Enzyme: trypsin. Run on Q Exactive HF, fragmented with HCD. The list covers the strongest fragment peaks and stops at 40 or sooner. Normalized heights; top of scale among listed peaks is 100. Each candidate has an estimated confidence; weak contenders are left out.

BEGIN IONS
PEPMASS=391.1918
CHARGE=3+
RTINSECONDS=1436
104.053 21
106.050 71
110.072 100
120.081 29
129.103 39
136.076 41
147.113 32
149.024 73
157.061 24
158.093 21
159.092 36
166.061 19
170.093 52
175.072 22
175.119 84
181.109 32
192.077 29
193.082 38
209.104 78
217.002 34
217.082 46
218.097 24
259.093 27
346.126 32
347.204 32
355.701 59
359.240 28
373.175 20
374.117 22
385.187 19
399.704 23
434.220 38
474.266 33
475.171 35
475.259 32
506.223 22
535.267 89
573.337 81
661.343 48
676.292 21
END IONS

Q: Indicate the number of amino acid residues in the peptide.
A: Peptide length = 10 residues.

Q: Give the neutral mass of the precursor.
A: 1170.554 Da; that is (m/z − 1.00728) times 3.

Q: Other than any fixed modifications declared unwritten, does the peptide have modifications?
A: No, none.

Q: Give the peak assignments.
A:
110.072 H immonium
175.119 y1+
661.343 y5+
159.092 W immonium
475.259 y4+
347.204 y3+
399.704 y6++
158.093 a2+
385.187 p-H2O+++

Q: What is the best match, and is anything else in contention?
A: {"QGSTHWQTAR": 0.99}